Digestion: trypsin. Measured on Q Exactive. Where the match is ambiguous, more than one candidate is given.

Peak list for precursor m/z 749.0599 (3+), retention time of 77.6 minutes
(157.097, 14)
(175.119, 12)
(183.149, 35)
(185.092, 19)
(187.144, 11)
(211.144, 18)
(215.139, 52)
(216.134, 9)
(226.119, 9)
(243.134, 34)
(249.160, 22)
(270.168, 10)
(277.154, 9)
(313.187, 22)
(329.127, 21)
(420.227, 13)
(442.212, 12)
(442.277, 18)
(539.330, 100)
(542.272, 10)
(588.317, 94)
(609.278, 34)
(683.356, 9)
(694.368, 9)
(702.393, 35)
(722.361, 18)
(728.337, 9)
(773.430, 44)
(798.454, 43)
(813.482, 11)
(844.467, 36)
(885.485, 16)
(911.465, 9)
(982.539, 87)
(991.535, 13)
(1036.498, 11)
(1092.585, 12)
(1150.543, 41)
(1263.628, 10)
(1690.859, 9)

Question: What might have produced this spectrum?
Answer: IYQHPPWNNIPSPLPAC[Carbamidomethyl]IK, confident, 99%

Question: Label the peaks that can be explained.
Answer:
| m/z | ion |
|---|---|
| 420.23 | y3 |
| 588.32 | y5 |
| 798.45 | y7 |
| 885.49 | y8 |
| 982.54 | y9 |
| 277.15 | b2 |
| 542.27 | b4 |
| 1036.50 | b8 |
| 1150.54 | b9 |
| 1263.63 | b10 |
| 249.16 | a2 |
| 329.13 | internal-PAC[Carbamidomethyl] |
| 442.21 | internal-LPAC[Carbamidomethyl] |
| 609.28 | internal-PPWNN |
| 722.36 | internal-PPWNNI |

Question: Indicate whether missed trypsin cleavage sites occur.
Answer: There are none.

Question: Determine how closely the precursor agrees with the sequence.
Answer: The error is +2.9 ppm relative to the theoretical m/z of 749.0577.